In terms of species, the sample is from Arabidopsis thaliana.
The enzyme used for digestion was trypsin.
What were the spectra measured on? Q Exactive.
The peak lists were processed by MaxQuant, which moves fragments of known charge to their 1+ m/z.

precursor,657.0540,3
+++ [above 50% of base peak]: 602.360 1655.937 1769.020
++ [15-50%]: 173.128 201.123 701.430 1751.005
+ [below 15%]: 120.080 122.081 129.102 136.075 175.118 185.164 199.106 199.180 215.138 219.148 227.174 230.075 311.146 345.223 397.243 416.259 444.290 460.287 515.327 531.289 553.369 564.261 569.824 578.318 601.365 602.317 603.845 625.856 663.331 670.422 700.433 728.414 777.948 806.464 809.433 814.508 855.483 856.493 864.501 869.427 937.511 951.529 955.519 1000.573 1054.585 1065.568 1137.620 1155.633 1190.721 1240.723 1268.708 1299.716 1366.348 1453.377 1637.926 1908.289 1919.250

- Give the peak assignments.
  175.118 y1; 345.223 y3; 444.290 y4; 515.327 y5; 602.360 y6; 701.430 y7; 814.508 y8; 1299.716 y13; 728.414 y14^2; 777.948 y15^2; 1655.937 y16; 1769.020 y17; 201.123 b2; 670.422 b6; 1054.585 b10; 1155.633 b11; 578.318 b11^2; 1268.708 b12; 1637.926 y16-H2O; 1751.005 y17-H2O; 397.243 b4-H2O; 1137.620 b11-H2O; 625.856 b12-H2O^2; 173.128 a2; 1240.723 a12; 199.180 LL-CO internal; 215.138 LT internal; 227.174 LL internal

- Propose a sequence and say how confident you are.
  {"SLLTVRPETGTLVSAVGIR": "99%"}

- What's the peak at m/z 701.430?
  The annotation at m/z 701.430 is y7, which stands for the last 7 residues (VSAVGIR), charge 1+.

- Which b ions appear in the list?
  b2, b6, b10, b11 and b12.

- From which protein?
  DUF21 domain-containing protein At4g14230 (CBSDUF2, Q4V3C7), residues 280 to 298.